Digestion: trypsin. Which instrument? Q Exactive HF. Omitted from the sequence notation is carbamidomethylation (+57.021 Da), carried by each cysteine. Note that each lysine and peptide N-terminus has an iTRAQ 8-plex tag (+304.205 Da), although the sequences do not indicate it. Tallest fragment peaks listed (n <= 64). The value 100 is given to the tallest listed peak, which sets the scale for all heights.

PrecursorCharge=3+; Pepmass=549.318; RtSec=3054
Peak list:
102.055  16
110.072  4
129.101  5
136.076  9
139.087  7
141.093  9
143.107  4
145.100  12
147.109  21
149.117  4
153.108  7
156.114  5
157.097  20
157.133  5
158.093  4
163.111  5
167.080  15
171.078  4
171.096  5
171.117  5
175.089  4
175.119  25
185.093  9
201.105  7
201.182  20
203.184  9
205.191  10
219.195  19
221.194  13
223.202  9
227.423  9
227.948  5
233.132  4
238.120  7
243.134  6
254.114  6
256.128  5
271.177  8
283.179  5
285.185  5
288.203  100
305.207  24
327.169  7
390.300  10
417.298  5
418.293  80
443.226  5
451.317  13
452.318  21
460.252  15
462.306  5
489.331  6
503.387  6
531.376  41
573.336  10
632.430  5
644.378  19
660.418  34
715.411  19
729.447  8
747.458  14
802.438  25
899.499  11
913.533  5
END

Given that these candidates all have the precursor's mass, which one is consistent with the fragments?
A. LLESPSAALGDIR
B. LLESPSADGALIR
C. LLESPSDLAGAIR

Which one? A, LLESPSAALGDIR. Matched b and y ions by option: 12 for A, 10 for B and 9 for C.

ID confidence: confident
Fragment ions:
102.055 Imm-E
157.097 int. SP-CO
158.093 y1-NH3+
167.080 int. SP-H2O
175.119 y1+
185.093 int. SP
238.120 int. PSA-H2O
243.134 int. LE
256.128 int. PSA
271.177 y2-NH3+
288.203 y2+
327.169 int. PSAA
390.300 a1+
418.293 b1+
443.226 y4-NH3+
460.252 y4+
503.387 a2+
531.376 b2+
573.336 y5+
632.430 a3+
644.378 y6+
660.418 b3+
715.411 y7+
729.447 b4-H2O+
747.458 b4+
802.438 y8+
899.499 y9+
913.533 b6-H2O+